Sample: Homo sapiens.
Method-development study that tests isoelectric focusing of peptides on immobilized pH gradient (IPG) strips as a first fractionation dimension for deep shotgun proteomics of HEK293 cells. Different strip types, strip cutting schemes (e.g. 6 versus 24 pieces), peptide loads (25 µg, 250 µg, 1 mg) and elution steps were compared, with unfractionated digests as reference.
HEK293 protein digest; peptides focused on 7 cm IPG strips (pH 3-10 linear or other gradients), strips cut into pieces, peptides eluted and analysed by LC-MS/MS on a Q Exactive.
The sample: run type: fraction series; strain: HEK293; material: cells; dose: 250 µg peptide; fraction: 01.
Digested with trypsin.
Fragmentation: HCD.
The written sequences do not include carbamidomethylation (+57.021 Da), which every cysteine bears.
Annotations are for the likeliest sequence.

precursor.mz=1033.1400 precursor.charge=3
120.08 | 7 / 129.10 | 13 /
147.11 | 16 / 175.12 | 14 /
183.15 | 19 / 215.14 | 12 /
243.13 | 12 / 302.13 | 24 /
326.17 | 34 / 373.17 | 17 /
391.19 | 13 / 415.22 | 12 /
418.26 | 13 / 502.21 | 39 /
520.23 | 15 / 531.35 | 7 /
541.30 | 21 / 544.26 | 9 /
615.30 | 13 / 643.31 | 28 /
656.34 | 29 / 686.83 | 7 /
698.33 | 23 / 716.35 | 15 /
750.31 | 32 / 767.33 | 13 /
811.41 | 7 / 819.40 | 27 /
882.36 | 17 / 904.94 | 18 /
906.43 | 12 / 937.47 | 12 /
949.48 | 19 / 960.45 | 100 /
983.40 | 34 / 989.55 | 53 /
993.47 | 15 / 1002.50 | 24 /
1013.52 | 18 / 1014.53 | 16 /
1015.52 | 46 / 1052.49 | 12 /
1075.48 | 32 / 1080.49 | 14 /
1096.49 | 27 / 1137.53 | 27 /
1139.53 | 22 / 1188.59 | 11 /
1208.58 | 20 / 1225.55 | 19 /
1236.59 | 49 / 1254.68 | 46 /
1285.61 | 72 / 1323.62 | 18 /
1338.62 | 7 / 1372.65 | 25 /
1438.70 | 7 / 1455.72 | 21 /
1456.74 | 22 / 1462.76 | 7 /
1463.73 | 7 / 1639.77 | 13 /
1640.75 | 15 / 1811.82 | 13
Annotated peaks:
- y1 +K, 147.11
- y3 +DE, 391.19
- y4 +E, 520.23
- y6 +TE, 750.31
- y8 +PI, 960.45
- y9 +D, 1075.48
- y11 +PL, 1285.61
- y11++, 643.31
- y12 +S, 1372.65
- y12++, 686.83
- y20++, 1052.49
- y22++ +SS, 1139.53
- b5, 541.30
- b6 +D, 656.34
- b7 +Y, 819.40
- b8 +S, 906.43
- b9 +S, 993.47
- b10 +S, 1080.49
- b11 +G, 1137.53
- b12 +V, 1236.59
- b13 +S, 1323.62
- b18, 1811.82
- y1-H2O, 129.10
- y3-H2O, 373.17
- y4-H2O, 502.21
- internal IT, 215.14
- internal PLD, 326.17
Call: RGDVIDYSSSGVSTNDASPLDPITEEDEK with an M+1 precursor
How sure: 90%
Mods: none | Calculated monoisotopic mass: 3095.4055 Da | Matched intensity: 52% | Bonds covered: 17 of 28 | Source protein: Kinase D-interacting substrate of 220 kDa (KIDINS220, Q9ULH0) | Protein positions: 1454-1482 | Organism: Homo sapiens | Stretches of unproven order: R1-I5, T14-A17, P19-L20, P22-I23, T24-E25, D27-E28